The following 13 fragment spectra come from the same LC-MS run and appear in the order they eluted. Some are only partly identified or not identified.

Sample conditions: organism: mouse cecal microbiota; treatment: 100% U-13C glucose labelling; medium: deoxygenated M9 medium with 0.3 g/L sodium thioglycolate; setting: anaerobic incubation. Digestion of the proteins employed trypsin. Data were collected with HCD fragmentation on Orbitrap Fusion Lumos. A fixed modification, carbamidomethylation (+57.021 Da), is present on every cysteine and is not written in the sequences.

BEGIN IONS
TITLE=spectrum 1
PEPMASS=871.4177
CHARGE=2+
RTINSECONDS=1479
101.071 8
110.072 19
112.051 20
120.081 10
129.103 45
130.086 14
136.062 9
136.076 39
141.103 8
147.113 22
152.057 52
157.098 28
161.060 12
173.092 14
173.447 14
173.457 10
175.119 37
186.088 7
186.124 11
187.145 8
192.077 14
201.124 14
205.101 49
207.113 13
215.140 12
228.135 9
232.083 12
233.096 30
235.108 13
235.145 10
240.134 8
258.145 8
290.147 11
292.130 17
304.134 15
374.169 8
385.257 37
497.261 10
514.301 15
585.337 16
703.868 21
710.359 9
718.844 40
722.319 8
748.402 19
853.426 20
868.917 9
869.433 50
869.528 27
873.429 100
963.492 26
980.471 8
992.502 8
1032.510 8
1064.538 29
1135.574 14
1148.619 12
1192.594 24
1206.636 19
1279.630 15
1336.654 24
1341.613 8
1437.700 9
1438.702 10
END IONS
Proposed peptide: TMATGSGATSQYAEPIR with an M+1 precursor
ID confidence: 0.99
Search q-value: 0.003
Fragment annotation: {"a2": 205.101, "immonium Y": 136.076, "y3": 385.257, "y1": 175.119, "b2": 233.096, "y9": 1064.538, "y8": 963.492, "y11": 1192.594, "y13": 1336.654, "y6": 748.402, "y5": 585.337, "y12": 1279.630, "y4": 514.301, "b3": 304.134, "y10": 1135.574, "y14 iso1": 1438.702, "y14": 1437.700, "immonium Q": 101.071}

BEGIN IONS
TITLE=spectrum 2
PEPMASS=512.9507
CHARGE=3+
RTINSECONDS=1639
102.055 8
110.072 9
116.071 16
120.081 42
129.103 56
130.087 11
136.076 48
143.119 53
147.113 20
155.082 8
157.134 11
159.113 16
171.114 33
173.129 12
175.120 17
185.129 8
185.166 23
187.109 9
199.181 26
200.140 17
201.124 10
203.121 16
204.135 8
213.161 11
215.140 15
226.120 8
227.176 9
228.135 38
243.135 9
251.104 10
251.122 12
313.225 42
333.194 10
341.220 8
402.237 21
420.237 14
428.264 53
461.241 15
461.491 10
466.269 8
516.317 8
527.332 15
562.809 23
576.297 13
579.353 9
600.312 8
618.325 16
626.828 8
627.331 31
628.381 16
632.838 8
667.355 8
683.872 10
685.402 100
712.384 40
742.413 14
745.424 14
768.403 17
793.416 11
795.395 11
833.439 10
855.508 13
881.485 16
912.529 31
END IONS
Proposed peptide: IGIEGSKLTHQ[Deamidated]PAGK
ID confidence: 0.75
Fragment annotation: {"y1-H2O": 129.103, "a2": 143.119, "y14 2+": 712.384, "b2": 171.114, "y12 2+": 627.331, "y11 2+": 562.809, "y1": 147.113, "y12-H2O 2+": 618.325, "y1-NH3": 130.087, "y13 2+": 683.872, "y2-NH3": 187.109, "immonium H": 110.072, "immonium E": 102.055, "y2": 204.135, "internal PAG": 226.120}

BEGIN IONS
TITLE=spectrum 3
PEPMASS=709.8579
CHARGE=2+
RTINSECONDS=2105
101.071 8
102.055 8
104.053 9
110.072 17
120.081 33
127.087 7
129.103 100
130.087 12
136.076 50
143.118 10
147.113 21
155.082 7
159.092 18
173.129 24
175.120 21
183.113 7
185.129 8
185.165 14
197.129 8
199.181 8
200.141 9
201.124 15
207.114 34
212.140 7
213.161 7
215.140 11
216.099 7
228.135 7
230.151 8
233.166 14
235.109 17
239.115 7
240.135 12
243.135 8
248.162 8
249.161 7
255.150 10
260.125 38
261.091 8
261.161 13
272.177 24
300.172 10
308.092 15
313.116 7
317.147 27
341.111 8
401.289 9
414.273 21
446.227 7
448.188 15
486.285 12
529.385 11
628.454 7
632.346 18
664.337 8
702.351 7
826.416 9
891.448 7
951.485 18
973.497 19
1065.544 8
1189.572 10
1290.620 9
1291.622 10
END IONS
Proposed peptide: KTTDIRPIWCE
ID confidence: 0.75
Fragment annotation: {"y7": 973.497, "immonium W": 159.092, "y2": 308.092, "y9": 1189.572, "y10 iso1": 1291.622, "y10": 1290.620, "b2": 230.151, "immonium E": 102.055, "b2-H2O": 212.140, "b4": 446.227}

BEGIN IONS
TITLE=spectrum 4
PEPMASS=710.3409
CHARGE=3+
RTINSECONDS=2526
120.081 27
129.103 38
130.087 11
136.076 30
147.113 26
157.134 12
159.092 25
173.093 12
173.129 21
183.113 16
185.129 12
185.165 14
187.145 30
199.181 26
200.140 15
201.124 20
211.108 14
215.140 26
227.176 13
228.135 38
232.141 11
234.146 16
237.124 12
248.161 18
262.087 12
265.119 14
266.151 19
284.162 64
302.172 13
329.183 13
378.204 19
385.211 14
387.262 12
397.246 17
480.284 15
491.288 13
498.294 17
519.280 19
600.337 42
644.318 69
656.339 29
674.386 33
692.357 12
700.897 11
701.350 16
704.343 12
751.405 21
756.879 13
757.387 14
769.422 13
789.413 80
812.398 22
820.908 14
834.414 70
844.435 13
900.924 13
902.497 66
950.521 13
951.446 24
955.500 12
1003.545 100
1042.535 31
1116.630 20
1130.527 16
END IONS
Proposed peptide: LNTCQEANGVSWLHGEVSK
ID confidence: 0.99
Precursor mass error: +0.1 ppm
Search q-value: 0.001
Fragment annotation: {"b2": 228.135, "y1-H2O": 129.103, "y9": 1042.535, "y6": 656.339, "y1": 147.113, "immonium W": 159.092, "y17 2+": 951.446, "y15-NH3 2+": 812.398, "y7-H2O": 751.405, "y5": 519.280, "y2": 234.146, "a2": 200.140, "b2-NH3": 211.108, "y15 2+": 820.908, "y14 2+ iso1": 757.387, "y7 2+": 385.211, "y7": 769.422, "y14 2+": 756.879, "y16 2+": 900.924, "b3": 329.183, "y13 2+": 692.357, "p-H2O 3+": 704.343, "y8": 955.500, "y1-NH3": 130.087}

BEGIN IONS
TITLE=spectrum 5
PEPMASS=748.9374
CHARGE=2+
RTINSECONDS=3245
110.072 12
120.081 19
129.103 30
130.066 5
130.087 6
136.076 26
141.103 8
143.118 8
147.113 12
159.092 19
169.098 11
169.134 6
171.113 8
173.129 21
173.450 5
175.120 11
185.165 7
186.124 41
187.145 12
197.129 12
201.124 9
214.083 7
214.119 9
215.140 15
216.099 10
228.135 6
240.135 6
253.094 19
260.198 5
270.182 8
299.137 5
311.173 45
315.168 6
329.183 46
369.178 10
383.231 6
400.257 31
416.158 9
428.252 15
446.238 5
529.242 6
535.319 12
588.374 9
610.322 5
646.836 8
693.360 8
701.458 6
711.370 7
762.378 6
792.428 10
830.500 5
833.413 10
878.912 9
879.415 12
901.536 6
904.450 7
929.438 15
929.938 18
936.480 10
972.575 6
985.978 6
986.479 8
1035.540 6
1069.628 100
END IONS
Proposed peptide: LTNVPAAELGATVLK
ID confidence: 0.99
Precursor mass error: -0.5 ppm
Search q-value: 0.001
Fragment annotation: {"y11": 1069.628, "b3": 329.183, "b3-H2O": 311.173, "a4": 400.257, "y1-H2O": 129.103, "b4": 428.252, "b2": 215.140, "y1": 147.113, "y11 2+": 535.319, "a2": 187.145, "b2-H2O": 197.129, "internal PAAE": 369.178, "y6": 588.374, "y7": 701.458, "y1-NH3": 130.087, "y9": 901.536, "internal TNV": 315.168, "internal PAA": 240.135, "y10": 972.575, "y8": 830.500, "y2": 260.198}

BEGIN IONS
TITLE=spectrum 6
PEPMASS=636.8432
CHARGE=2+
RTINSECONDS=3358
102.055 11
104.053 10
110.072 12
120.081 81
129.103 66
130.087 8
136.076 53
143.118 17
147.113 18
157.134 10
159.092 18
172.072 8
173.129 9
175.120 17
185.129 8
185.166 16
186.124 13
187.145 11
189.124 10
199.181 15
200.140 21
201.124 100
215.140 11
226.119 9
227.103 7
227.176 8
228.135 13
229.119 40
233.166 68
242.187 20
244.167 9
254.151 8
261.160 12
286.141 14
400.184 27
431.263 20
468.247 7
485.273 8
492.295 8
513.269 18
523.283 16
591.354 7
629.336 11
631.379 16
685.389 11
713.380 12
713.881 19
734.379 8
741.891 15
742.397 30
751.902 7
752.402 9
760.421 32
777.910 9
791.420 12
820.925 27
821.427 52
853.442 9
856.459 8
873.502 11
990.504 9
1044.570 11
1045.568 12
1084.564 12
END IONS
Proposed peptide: DLGNIESLKNLG
ID confidence: 0.99
Precursor mass error: -0.2 ppm
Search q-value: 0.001
Fragment annotation: {"a2": 201.124, "b2": 229.119, "y7": 760.421, "b4": 400.184, "y4": 431.263, "b5": 513.269, "y6": 631.379, "b3": 286.141, "b10": 1084.564, "y10 iso1": 1045.568, "immonium E": 102.055, "y10": 1044.570, "y8": 873.502, "y2": 189.124, "y9-H2O 2+": 485.273}

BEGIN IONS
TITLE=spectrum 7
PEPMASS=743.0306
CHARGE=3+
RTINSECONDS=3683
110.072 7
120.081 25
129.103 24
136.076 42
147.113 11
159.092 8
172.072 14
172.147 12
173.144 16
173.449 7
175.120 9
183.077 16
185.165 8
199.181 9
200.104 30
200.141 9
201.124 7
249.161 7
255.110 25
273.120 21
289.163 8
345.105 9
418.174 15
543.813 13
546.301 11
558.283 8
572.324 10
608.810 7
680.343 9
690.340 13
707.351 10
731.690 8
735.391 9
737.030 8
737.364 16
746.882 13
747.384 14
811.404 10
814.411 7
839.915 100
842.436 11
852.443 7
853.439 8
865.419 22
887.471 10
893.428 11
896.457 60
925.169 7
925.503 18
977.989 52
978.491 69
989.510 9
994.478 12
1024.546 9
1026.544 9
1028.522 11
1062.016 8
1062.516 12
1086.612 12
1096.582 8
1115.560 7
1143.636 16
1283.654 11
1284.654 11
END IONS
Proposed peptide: NGTYLGEIYTHLGFDKENR
ID confidence: 0.99
Precursor mass error: -0.3 ppm
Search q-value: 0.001
Fragment annotation: {"y14 2+": 839.915, "y16 2+ iso1": 978.491, "y15 2+": 896.457, "y16 2+": 977.989, "immonium Y": 136.076, "b3-H2O": 255.110, "immonium F": 120.081, "y7": 865.419, "b3": 273.120, "p-NH3 3+": 737.364, "b4-H2O": 418.174, "y12 2+ iso1": 747.384, "b2": 172.072, "y11 2+": 690.340, "y12 2+": 746.882, "y4": 546.301, "y17 2+": 1028.522, "y13 2+": 811.404, "y1": 175.120, "p-H2O 3+": 737.030, "y9 2+": 558.283, "y2": 289.163, "immonium H": 110.072, "y10 2+": 608.810, "y9": 1115.560}

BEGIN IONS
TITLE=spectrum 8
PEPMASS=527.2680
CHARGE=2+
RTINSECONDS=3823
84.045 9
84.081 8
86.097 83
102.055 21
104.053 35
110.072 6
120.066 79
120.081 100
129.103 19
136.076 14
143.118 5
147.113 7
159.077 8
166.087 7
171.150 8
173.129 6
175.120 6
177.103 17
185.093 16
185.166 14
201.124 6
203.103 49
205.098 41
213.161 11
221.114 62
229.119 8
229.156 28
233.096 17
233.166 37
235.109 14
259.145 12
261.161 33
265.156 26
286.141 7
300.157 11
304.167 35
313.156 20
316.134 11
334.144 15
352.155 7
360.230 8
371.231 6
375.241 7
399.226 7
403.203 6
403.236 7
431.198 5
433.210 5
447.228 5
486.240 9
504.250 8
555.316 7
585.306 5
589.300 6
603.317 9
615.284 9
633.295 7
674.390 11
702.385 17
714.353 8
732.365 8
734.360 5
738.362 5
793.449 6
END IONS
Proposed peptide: FGVVEGLMTT
ID confidence: 0.99
Precursor mass error: +0.2 ppm
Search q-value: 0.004
Fragment annotation: {"immonium F": 120.081, "immonium L/I": 86.097, "y1": 120.066, "y2": 221.114, "y2-H2O": 203.103, "b2": 205.098, "immonium M": 104.053, "b3": 304.167, "y1-H2O": 102.055, "internal MT": 233.096, "b7": 702.385, "a2": 177.103, "y3-H2O": 334.144, "internal EGL": 300.157, "a7": 674.390, "immonium E-H2O": 84.045, "y7-H2O": 732.365, "y5-H2O": 504.250, "internal VE": 229.119, "internal VEG": 286.141, "a4": 375.241, "internal VEGL": 399.226, "y3": 352.155, "b4": 403.236, "y6-H2O": 633.295, "b6": 589.300, "internal VE-CO": 201.124, "internal GLMT": 403.203, "y4-H2O": 447.228, "internal EGLM": 431.198}

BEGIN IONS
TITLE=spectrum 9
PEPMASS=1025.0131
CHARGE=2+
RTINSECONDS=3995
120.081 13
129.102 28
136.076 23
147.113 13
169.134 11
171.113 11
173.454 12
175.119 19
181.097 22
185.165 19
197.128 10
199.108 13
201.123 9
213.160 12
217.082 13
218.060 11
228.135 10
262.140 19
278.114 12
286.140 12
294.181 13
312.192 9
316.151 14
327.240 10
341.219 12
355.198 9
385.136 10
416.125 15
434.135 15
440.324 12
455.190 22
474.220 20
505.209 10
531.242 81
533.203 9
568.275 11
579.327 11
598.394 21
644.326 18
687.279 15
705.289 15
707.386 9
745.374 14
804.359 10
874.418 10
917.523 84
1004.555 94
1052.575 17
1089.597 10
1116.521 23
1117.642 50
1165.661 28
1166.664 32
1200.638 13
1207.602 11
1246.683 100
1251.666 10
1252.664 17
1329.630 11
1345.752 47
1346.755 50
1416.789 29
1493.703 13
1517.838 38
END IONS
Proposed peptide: none found

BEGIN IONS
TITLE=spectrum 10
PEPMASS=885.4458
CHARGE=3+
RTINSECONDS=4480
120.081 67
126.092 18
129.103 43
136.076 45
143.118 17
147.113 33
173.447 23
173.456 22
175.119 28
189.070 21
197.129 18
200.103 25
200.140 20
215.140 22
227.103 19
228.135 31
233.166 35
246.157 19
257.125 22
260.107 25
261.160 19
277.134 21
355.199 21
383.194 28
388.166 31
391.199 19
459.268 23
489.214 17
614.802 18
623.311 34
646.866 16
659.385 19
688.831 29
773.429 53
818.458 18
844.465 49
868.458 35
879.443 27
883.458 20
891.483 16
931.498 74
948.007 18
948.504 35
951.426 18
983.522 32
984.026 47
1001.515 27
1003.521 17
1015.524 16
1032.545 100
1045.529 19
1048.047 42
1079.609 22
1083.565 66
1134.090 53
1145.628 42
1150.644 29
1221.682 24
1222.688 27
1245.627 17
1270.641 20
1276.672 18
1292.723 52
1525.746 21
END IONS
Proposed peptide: QAFLDKELNDAMMLTSANSINVAR with an M+2 precursor
ID confidence: 0.99
Fragment annotation: {"y10": 1032.545, "y9": 931.498, "immonium F": 120.081, "y7": 773.429, "y8": 844.465, "y11": 1145.628, "b11 2+": 623.311, "b12 2+": 688.831, "y1": 175.119, "b2": 200.103, "y4": 459.268, "y6": 659.385, "y2": 246.157, "b11-NH3 2+": 614.802, "y12": 1276.672, "y10-NH3": 1015.524}

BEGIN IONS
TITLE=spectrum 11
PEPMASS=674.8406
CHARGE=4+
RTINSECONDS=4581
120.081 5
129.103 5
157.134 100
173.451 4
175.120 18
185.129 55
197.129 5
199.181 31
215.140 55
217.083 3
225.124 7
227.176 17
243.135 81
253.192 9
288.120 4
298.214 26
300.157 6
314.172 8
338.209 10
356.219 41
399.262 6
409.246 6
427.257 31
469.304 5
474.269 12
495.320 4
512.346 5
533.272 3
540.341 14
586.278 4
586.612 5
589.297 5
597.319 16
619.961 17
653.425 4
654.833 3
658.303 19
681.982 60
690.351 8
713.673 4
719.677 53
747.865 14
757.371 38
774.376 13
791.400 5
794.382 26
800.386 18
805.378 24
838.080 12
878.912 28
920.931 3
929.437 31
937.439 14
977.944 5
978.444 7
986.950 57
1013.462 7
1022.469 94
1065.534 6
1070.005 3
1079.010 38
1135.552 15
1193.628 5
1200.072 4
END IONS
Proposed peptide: unidentified

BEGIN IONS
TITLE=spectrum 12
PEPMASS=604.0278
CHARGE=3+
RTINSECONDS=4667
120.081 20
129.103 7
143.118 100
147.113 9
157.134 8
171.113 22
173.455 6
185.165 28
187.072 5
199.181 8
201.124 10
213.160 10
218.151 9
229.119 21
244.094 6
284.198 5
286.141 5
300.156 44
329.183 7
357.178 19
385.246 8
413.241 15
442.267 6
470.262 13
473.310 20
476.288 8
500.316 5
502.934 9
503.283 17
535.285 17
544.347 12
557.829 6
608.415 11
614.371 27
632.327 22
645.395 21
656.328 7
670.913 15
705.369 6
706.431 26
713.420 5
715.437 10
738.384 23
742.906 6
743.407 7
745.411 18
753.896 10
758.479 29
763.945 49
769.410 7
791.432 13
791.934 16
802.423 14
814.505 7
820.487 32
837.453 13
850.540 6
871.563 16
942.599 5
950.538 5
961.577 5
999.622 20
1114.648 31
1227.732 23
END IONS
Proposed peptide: none found

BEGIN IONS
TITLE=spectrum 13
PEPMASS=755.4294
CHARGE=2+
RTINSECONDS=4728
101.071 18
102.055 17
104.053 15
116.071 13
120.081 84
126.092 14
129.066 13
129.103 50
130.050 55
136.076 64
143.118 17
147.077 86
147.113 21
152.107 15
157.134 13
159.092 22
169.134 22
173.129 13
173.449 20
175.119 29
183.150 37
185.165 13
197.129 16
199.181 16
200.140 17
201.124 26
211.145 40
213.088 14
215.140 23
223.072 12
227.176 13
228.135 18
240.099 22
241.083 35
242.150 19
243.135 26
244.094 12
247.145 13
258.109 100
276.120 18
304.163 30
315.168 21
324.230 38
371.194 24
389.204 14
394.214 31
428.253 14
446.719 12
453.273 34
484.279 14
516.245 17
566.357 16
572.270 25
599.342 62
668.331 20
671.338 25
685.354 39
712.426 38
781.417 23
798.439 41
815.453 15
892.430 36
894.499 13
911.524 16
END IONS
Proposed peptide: ISNIQEILPLLEQ
ID confidence: 0.99
Precursor mass error: -0.5 ppm
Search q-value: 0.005
Fragment annotation: {"y2-H2O": 258.109, "y1": 147.077, "y5": 599.342, "y1-NH3": 130.050, "b7": 798.439, "b6": 685.354, "y6": 712.426, "internal ILP": 324.230, "internal EILP": 453.273, "b2": 201.124, "y3-H2O": 371.194, "b7-NH3": 781.417, "b3": 315.168, "b6-NH3": 668.331, "y2": 276.120, "immonium Q": 101.071, "immonium E": 102.055, "b8": 911.524, "y3": 389.204, "y4-H2O": 484.279, "b4": 428.253, "y1-H2O": 129.066, "a2": 173.129, "b8-NH3": 894.499}